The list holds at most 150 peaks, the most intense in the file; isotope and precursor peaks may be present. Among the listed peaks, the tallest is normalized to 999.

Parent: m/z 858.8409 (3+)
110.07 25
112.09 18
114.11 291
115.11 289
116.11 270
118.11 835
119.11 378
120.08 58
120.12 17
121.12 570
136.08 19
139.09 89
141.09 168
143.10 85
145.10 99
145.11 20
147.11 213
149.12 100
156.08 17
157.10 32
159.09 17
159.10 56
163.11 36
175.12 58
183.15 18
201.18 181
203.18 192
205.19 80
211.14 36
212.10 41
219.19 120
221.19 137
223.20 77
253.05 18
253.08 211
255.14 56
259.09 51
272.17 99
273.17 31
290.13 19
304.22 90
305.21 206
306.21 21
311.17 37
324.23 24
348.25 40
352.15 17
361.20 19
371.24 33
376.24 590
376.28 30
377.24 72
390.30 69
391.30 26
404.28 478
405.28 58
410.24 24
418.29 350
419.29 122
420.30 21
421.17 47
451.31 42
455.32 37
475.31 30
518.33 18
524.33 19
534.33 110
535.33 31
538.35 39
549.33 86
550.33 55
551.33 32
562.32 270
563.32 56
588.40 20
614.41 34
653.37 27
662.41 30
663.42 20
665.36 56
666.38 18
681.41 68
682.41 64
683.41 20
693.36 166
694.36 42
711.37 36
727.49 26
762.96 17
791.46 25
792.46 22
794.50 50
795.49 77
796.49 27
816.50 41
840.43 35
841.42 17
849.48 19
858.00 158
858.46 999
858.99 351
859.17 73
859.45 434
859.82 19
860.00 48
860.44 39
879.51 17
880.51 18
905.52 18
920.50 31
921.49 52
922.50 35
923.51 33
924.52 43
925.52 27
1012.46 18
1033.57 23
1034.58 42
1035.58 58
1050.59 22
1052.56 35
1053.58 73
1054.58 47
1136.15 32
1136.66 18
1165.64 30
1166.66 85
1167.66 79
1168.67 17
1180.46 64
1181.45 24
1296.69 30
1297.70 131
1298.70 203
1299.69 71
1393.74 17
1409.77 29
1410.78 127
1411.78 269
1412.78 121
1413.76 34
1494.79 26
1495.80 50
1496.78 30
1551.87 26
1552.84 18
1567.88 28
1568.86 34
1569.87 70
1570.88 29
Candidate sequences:
1) (itraq8)-LGILDK(itraq8)FELGNIDSK(itraq8) (70%)
Neutral mass: 2573.501 Da
Ions assigned: 451.31 y1 | 538.35 y2 | 653.37 y3 | 880.51 y5 | 1050.59 y7 | 418.29 b1 | 475.31 b2 | 588.40 b3 | 816.50 b5 | 762.96 b8 2+ | 920.50 y6-NH3 | 1033.57 y7-NH3 | 1053.58 b14-H2O 2+ | 390.30 a1 | 114.11 tag reporter | 115.11 tag reporter | 116.11 tag reporter | 118.11 tag reporter | 119.11 tag reporter | 120.12 tag reporter | 121.12 tag reporter | 391.30 a1 M+1 | 419.29 b1 M+1 | 420.30 b1 M+2

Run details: Sample: Penaeus vannamei. Experimental condition: material: hepatopancreas; treatment: white spot syndrome virus infection; time: 12 h post infection. Proteins were proteolysed with trypsin. Spectra were acquired on Q Exactive HF.